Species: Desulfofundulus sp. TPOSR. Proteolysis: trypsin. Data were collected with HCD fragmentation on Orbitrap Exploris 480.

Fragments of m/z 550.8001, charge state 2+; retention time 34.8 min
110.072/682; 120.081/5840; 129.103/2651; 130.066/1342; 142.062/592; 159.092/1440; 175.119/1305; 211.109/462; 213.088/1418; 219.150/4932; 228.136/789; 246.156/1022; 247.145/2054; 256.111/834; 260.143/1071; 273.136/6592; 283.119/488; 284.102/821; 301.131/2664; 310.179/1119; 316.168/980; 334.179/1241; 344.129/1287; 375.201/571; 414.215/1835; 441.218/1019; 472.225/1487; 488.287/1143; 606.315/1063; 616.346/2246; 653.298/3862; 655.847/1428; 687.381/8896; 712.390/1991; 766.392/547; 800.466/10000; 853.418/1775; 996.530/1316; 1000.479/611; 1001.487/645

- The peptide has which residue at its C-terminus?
  Arginine (R).

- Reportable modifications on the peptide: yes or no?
  Negative.

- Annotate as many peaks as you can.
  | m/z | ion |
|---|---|
| 159.092 | immonium W |
| 175.119 | y1 |
| 246.156 | y2 |
| 273.136 | a2 |
| 283.119 | b2-18 |
| 284.102 | b2-17 |
| 301.131 | b2 |
| 375.201 | y3 |
| 414.215 | b3 |
| 488.287 | y4 |
| 616.346 | y5 |
| 687.381 | y6 |
| 800.466 | y7 |

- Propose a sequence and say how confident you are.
  NWLAQLEAR
Confidence: 99%
Runners-up: none in contention

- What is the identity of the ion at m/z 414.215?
  Identity of m/z 414.215: b3 - the first 3 residues (NWL), charge 1+.

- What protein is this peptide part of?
  DNA mismatch repair protein MutS (mutS, A0A6N7ITU9, Desulfofundulus thermobenzoicus), residues 445 to 453; it is shared, with other genes numbering 1.